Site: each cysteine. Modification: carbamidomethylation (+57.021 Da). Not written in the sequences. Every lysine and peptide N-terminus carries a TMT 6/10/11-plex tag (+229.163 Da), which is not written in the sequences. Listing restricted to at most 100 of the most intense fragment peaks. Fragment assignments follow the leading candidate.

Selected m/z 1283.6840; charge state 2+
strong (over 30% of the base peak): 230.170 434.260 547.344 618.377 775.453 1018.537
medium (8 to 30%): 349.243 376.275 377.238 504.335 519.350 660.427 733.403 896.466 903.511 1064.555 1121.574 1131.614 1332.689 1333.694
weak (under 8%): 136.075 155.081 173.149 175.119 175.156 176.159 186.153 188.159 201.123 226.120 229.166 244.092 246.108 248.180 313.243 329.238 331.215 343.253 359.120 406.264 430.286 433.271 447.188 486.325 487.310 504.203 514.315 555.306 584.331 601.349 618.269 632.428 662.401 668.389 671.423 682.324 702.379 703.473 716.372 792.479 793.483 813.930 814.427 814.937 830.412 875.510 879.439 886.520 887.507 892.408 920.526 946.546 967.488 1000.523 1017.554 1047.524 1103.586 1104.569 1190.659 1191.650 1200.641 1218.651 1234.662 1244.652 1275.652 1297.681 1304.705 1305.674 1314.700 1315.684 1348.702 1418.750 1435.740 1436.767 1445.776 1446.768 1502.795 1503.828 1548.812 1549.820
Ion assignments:
376.28,y1
504.34,y2
618.38,y3
733.40,y4
896.47,y5
1064.56,y7
1121.57,y8
1234.66,y9
1348.70,y10
1435.74,y11
1548.81,y12
377.24,b1
434.26,b2
547.34,b3
660.43,b4
775.45,b5
903.51,b6
1018.54,b7
1131.61,b8
1218.65,b9
1332.69,b10
1445.78,b11
1502.80,b12
486.33,y2-H2O
487.31,y2-NH3
601.35,y3-NH3
716.37,y4-NH3
879.44,y5-NH3
1047.52,y7-NH3
1000.52,b7-H2O
1200.64,b9-H2O
1314.70,b10-H2O
1315.68,b10-NH3
349.24,a1
406.26,a2
519.35,a3
632.43,a4
1190.66,a9
1304.71,a10
155.08,GP internal
201.12,LS internal
226.12,GPA internal
244.09,DQ internal
359.12,DQD internal
447.19,PAYD internal
136.08,Imm-Y
230.17,cleaved tag
1333.69,b10 isotope
1446.77,b11 isotope
1549.82,y12 isotope
ID: FGLLDQDLSNIGPAYDNQK
Reliability: very high, 99%
Could also be: n/a
Modified residues: only the fixed ones
Precursor mass error: +2.1 ppm
Intensity explained: 81%
Bonds covered: 17 of 18
Observed mass: 2565.353 Da

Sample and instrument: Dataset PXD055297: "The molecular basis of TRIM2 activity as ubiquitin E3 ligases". Species listed for the study: Homo sapiens and Mus musculus. Conditions of this sample: method: TMT isobaric labelling, high pH reversed-phase fractionation, nanoLC-MS/MS DDA; fraction: fraction 3. The digest was prepared with trypsin. Fragment ions were generated by HCD.